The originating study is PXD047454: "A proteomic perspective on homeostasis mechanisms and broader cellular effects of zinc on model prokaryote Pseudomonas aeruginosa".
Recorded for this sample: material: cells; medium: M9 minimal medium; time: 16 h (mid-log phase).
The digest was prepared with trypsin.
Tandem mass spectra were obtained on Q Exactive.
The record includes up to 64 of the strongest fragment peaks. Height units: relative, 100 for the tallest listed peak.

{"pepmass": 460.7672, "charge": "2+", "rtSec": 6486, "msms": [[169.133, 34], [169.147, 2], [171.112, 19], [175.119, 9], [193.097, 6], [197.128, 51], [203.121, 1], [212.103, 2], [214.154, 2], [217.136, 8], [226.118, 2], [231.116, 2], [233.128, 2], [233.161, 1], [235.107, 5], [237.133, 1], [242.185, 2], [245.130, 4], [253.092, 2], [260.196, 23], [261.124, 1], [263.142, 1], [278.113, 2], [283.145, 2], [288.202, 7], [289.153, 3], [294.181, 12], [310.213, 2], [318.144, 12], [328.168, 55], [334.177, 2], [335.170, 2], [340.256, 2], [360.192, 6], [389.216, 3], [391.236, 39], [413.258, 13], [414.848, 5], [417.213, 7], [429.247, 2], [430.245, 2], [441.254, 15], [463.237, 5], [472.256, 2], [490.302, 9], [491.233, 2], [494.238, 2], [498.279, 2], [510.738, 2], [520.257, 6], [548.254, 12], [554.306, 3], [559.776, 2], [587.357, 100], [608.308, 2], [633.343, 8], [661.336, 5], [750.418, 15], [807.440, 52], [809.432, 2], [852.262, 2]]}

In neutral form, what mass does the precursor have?
First m/z − 1.00728, then × 2: 919.520 Da.

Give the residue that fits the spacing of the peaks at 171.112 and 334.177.
The difference is 163.065, which corresponds to tyrosine (Y), residue mass 163.063.

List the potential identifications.
IGYPVMLK
Probability correct: 0.99

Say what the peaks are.
169.133 -> internal-PV-CO | 171.112 -> b2 | 197.128 -> internal-PV | 203.121 -> internal-VM-CO | 217.136 -> internal-ML-CO | 231.116 -> internal-VM | 233.128 -> internal-YP-CO | 242.185 -> y2-H2O | 245.130 -> internal-ML | 260.196 -> y2 | 261.124 -> internal-YP | 294.181 -> y5++ | 318.144 -> internal-GYP | 328.168 -> internal-PVM | 334.177 -> b3 | 360.192 -> internal-YPV | 391.236 -> y3 | 417.213 -> internal-GYPV | 441.254 -> internal-PVML | 490.302 -> y4 | 491.233 -> internal-YPVM | 587.357 -> y5 | 633.343 -> a6 | 661.336 -> b6 | 750.418 -> y6 | 807.440 -> y7

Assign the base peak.
The peak at m/z 587.357 belongs to y5, i.e. the last 5 residues (PVMLK), charge 1+.